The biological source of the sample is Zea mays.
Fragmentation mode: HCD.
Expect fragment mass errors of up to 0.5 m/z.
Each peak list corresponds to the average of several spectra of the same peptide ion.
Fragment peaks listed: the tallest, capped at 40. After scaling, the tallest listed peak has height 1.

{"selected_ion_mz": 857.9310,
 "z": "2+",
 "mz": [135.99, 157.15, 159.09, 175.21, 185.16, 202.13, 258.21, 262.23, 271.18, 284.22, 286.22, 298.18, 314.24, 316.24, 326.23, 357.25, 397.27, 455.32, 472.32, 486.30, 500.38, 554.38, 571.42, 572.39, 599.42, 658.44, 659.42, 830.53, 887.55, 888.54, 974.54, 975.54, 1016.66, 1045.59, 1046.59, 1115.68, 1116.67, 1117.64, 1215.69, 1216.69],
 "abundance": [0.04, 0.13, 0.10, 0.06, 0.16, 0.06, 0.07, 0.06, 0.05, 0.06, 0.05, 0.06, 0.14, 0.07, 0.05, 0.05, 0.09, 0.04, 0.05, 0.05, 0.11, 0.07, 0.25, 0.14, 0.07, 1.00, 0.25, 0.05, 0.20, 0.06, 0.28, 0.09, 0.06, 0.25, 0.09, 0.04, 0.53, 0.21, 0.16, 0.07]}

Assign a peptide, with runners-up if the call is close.
1. ALEWVAASGGDPWLSR | 0.99

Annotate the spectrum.
157.15: y(1)-H2O or a(2)
159.09: imm. W
175.21: y(1)
185.16: b(2)
262.23: y(2)
286.22: a(3)
314.24: b(3)
357.25: y(3)-H2O
472.32: a(4)
500.38: b(4)
571.42: a(5)
599.42: b(5)
658.44: y(5)
659.42: y(5) isotope
830.53: y(7)
887.55: y(8)
888.54: y(8) isotope
974.54: y(9)
975.54: y(9) isotope
1045.59: y(10)
1046.59: y(10) isotope
1116.67: y(11)
1117.64: y(11) isotope
1215.69: y(12)
1216.69: y(12) isotope

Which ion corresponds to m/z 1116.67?
The signal at m/z 1116.67 corresponds to y(11), namely the last 11 residues (AASGGDPWLSR), charge 1+.

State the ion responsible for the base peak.
That peak, m/z 658.44, is y(5): the last 5 residues (PWLSR), charge 1+.

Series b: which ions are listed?
b2, b3, b4 and b5.